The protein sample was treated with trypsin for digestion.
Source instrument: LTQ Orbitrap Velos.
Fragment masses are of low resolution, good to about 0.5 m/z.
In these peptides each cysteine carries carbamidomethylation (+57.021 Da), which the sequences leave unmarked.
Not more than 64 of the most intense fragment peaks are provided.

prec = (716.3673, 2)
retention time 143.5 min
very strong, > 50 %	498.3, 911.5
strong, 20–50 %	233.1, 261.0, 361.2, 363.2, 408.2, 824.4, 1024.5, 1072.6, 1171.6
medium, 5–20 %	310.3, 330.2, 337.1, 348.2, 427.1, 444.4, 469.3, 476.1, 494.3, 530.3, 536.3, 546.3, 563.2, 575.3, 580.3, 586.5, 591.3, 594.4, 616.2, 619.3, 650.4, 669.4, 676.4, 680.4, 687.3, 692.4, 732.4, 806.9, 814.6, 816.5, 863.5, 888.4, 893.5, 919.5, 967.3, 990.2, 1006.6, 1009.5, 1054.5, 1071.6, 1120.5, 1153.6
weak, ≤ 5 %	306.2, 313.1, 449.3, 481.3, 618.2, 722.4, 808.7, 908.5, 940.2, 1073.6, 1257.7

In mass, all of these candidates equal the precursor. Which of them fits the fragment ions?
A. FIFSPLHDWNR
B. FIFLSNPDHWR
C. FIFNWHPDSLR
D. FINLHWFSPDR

B; FIFLSNPDHWR. Counting the matched b and y ions gives 7 for A, 13 for B, 6 for C and 5 for D.

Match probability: 0.99
Ions assigned:
| m/z | ion |
|---|---|
| 233.1 | a2 |
| 261.0 | b2 |
| 361.2 | y2 |
| 408.2 | b3 |
| 481.3 | y3-NH3 |
| 498.3 | y3 |
| 580.3 | a5 |
| 586.5 | y9 2+ |
| 692.4 | y5-H2O |
| 722.4 | b6 |
| 824.4 | y6 |
| 893.5 | y7-H2O |
| 911.5 | y7 |
| 1024.5 | y8 |
| 1054.5 | b9-NH3 |
| 1071.6 | b9 |
| 1153.6 | y9-H2O |
| 1171.6 | y9 |
| 1257.7 | b10 |